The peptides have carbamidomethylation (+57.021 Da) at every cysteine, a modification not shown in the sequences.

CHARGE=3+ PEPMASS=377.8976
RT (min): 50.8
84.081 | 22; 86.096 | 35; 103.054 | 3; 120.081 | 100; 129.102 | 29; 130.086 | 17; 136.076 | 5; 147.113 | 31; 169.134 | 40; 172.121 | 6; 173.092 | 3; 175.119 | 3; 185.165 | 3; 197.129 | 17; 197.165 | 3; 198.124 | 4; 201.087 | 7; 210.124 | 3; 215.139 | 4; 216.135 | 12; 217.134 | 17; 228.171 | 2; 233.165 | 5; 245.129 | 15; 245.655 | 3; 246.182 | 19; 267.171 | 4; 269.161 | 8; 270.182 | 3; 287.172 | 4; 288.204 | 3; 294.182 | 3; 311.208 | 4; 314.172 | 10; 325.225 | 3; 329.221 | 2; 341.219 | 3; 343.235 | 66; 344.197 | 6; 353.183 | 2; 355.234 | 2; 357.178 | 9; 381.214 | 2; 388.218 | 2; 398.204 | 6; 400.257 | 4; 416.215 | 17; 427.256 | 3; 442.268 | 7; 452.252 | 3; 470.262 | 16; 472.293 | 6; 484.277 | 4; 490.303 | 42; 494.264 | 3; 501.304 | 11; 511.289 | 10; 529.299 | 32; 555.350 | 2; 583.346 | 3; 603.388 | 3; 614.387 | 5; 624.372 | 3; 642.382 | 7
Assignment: SKAELIFPVK
Assignment confidence: secure, 99%
Elemental formula: C54H90N12O14
Calculated mass: 1130.6699 Da
Precursor error: +0.9 ppm
Backbone bonds with an ion: 8 of 9
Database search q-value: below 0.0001
Source protein: Epimerase protein SDR39U1 chloroplastic (KIW84_074170, A0A9D4ZWI0)
Organism: Pisum sativum
Order taken from the database: S1-K2
What each peak is:
147.113 y1
246.182 y2
343.235 y3
172.121 y3++
490.303 y4
245.655 y4++
603.388 y5
216.135 b2
287.172 b3
416.215 b4
529.299 b5
642.382 b6
129.102 y1-H2O
130.086 y1-NH3
228.171 y2-H2O
325.225 y3-H2O
472.293 y4-H2O
198.124 b2-H2O
269.161 b3-H2O
398.204 b4-H2O
511.289 b5-H2O
624.372 b6-H2O
388.218 a4
501.304 a5
614.387 a6
169.134 int PV-CO
173.092 int AE-CO
197.129 int PV
201.087 int AE
217.134 int FP-CO
245.129 int FP
314.172 int AEL
344.197 int FPV
427.256 int AELI
442.268 int KAEL
84.081 immonium K-NH3
86.096 immonium L/I
120.081 immonium F

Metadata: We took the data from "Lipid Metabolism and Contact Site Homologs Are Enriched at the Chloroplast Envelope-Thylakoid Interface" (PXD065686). Origin (species): Lathyrus oleraceus. Sample details: material: chloroplast membrane fraction; extract: sucrose gradient membrane fraction, in-gel tryptic digest. Peptides were produced with trypsin as the protease. Mass spectrometer used: Orbitrap Eclipse.